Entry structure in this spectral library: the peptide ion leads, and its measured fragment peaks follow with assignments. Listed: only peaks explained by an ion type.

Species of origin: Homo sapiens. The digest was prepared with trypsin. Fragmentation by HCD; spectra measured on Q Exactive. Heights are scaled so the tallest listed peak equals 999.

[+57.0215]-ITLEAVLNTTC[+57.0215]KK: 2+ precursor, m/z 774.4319
m/z:187.144 rel_int:232 assignment:TL-CO internal
m/z:197.128 rel_int:141 assignment:TL-H2O internal
m/z:215.139 rel_int:284 assignment:TL internal
m/z:216.097 rel_int:132 assignment:NT internal
m/z:228.134 rel_int:135 assignment:LN internal
m/z:243.134 rel_int:133 assignment:LE internal
m/z:244.165 rel_int:471 assignment:a2
m/z:254.150 rel_int:999 assignment:b2-H2O
m/z:272.160 rel_int:556 assignment:b2
m/z:289.133 rel_int:230 assignment:C[+57.0215]K internal
m/z:314.171 rel_int:145 assignment:LEA internal
m/z:367.235 rel_int:471 assignment:b3-H2O
m/z:385.245 rel_int:112 assignment:b3
m/z:415.219 rel_int:120 assignment:TLEA internal
m/z:435.238 rel_int:261 assignment:y3
m/z:514.290 rel_int:327 assignment:b4
m/z:536.286 rel_int:293 assignment:y4
m/z:585.331 rel_int:220 assignment:b5
m/z:637.338 rel_int:274 assignment:y5
m/z:751.378 rel_int:445 assignment:y6
m/z:864.461 rel_int:569 assignment:y7
m/z:963.530 rel_int:444 assignment:y8
m/z:1034.569 rel_int:447 assignment:y9
m/z:1163.612 rel_int:441 assignment:y10
m/z:1276.701 rel_int:571 assignment:y11
m/z:1377.747 rel_int:426 assignment:y12
ID confidence: 85%

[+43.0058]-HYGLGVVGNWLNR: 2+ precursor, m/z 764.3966
m/z:181.072 rel_int:441 assignment:b1
m/z:228.134 rel_int:37 assignment:LN internal
m/z:272.136 rel_int:102 assignment:y2-NH3
m/z:273.135 rel_int:454 assignment:NW-CO internal
m/z:289.161 rel_int:59 assignment:y2
m/z:301.129 rel_int:399 assignment:NW internal
m/z:344.136 rel_int:165 assignment:b2
m/z:358.150 rel_int:216 assignment:GNW internal
m/z:385.217 rel_int:44 assignment:y3-NH3
m/z:401.156 rel_int:190 assignment:b3
m/z:402.244 rel_int:89 assignment:y3
m/z:471.234 rel_int:95 assignment:GNWL internal
m/z:528.258 rel_int:64 assignment:NWLN internal
m/z:588.330 rel_int:78 assignment:y4
m/z:702.375 rel_int:84 assignment:y5
m/z:742.364 rel_int:40 assignment:y6-NH3
m/z:759.389 rel_int:414 assignment:y6
m/z:841.429 rel_int:53 assignment:y7-NH3
m/z:858.457 rel_int:580 assignment:y7
m/z:957.524 rel_int:185 assignment:y8
m/z:997.523 rel_int:82 assignment:y9-NH3
m/z:1014.547 rel_int:978 assignment:y9
m/z:1127.632 rel_int:287 assignment:y10
m/z:1167.622 rel_int:67 assignment:y11-NH3
m/z:1184.655 rel_int:999 assignment:y11
m/z:1347.718 rel_int:692 assignment:y12
ID confidence: 90%

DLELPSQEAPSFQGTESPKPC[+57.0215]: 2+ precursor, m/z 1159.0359
m/z:185.093 rel_int:147 assignment:PS internal
m/z:201.123 rel_int:999 assignment:a2
m/z:216.098 rel_int:80 assignment:SQ internal
m/z:226.155 rel_int:504 assignment:PK internal
m/z:229.118 rel_int:854 assignment:b2
m/z:258.109 rel_int:95 assignment:QE internal
m/z:276.101 rel_int:766 assignment:y2
m/z:295.140 rel_int:253 assignment:PSQ-H2O internal
m/z:313.151 rel_int:261 assignment:PSQ internal
m/z:313.188 rel_int:159 assignment:SPK internal
m/z:329.147 rel_int:108 assignment:QEA internal
m/z:358.160 rel_int:739 assignment:b3
m/z:385.173 rel_int:77 assignment:EAPS internal
m/z:404.198 rel_int:93 assignment:y3
m/z:416.178 rel_int:96 assignment:SQEA internal
m/z:442.194 rel_int:407 assignment:PSQE internal
m/z:460.219 rel_int:161 assignment:PSFQ internal
m/z:471.244 rel_int:79 assignment:b4
m/z:501.250 rel_int:231 assignment:y4
m/z:513.229 rel_int:306 assignment:PSQEA internal
m/z:588.279 rel_int:200 assignment:y5
m/z:818.363 rel_int:101 assignment:y7
m/z:875.385 rel_int:211 assignment:y8
m/z:986.432 rel_int:88 assignment:y9-NH3
m/z:1003.455 rel_int:86 assignment:y9
m/z:1150.521 rel_int:92 assignment:y10
m/z:1237.549 rel_int:105 assignment:y11
m/z:1316.595 rel_int:99 assignment:y12-H2O
m/z:1334.608 rel_int:926 assignment:y12
m/z:1405.642 rel_int:319 assignment:y13
m/z:1846.835 rel_int:281 assignment:y17
ID confidence: 99%